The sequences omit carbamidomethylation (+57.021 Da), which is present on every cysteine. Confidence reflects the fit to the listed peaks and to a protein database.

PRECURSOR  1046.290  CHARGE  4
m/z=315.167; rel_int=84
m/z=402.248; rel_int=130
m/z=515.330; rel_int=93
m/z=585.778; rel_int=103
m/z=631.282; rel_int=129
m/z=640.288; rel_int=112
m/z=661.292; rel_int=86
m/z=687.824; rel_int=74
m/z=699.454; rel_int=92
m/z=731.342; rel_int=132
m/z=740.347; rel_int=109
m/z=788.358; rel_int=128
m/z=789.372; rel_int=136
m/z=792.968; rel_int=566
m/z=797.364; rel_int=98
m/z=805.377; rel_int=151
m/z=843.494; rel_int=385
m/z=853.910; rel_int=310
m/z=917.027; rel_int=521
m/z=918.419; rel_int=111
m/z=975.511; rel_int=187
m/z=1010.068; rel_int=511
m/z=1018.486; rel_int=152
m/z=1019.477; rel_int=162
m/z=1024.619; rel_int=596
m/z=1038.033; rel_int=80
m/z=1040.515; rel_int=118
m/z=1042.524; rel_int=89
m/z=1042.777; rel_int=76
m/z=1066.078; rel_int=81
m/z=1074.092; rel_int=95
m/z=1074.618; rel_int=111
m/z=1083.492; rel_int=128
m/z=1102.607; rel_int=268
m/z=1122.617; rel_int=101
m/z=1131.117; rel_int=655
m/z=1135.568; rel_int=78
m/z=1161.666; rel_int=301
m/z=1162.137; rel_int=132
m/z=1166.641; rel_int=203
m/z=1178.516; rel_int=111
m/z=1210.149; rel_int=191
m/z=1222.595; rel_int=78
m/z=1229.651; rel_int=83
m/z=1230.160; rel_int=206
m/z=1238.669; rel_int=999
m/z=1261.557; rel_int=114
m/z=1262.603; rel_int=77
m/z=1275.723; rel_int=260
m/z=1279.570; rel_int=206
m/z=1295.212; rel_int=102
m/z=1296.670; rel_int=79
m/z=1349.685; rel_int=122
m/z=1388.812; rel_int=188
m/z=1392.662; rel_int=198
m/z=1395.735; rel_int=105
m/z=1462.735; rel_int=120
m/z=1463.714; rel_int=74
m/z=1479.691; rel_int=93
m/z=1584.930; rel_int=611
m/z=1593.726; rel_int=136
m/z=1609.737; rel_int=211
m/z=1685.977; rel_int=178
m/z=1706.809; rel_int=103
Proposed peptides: {"LTADEMKGATCTISNIGSAGGQWFTPVINHPEVAILGIGR": 0.90}
Mods: only the fixed ones | Formula: C183H293N51O57S2 | Calculated mass: 4181.1038 Da | Share of listed intensity explained: 81% | Cleavages seen: 25 of 39 | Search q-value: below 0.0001 | Stretches of unproven order: L1-M6, G8-T10, P26-V27, P31-V33, A34-I35, G37-R40
Ions assigned:
* 315.167 = internal ISN
* 402.248 = y4
* 515.330 = y5
* 631.282 = b12-H2O^2
* 640.288 = b12^2
* 661.292 = b6
* 687.824 = b13-H2O^2
* 699.454 = y7
* 731.342 = b14-H2O^2
* 740.347 = b14^2
* 788.358 = b15-H2O^2
* 789.372 = b7
* 792.968 = y15^2
* 797.364 = b15^2
* 843.494 = y16^2
* 853.910 = b16^2
* 917.027 = y17^2
* 1010.068 = y18^2
* 1018.486 = b10
* 1024.619 = y10
* 1074.092 = y19^2
* 1102.607 = y20^2
* 1122.617 = y21-NH3^2
* 1131.117 = y21^2
* 1161.666 = y11
* 1166.641 = y22^2
* 1178.516 = b11
* 1210.149 = y23^2
* 1229.651 = y24-H2O^2
* 1230.160 = y24-NH3^2
* 1238.669 = y24^2
* 1261.557 = b12-H2O
* 1275.723 = y12
* 1279.570 = b12
* 1295.212 = y25^2
* 1388.812 = y13
* 1392.662 = b13
* 1395.735 = y27^2
* 1479.691 = b14
* 1584.930 = y15
* 1593.726 = b15
* 1685.977 = y16
* 1706.809 = b16

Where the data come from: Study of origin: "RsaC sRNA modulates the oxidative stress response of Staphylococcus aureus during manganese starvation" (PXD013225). Source species: Staphylococcus aureus. Proteins were subjected to digestion with trypsin.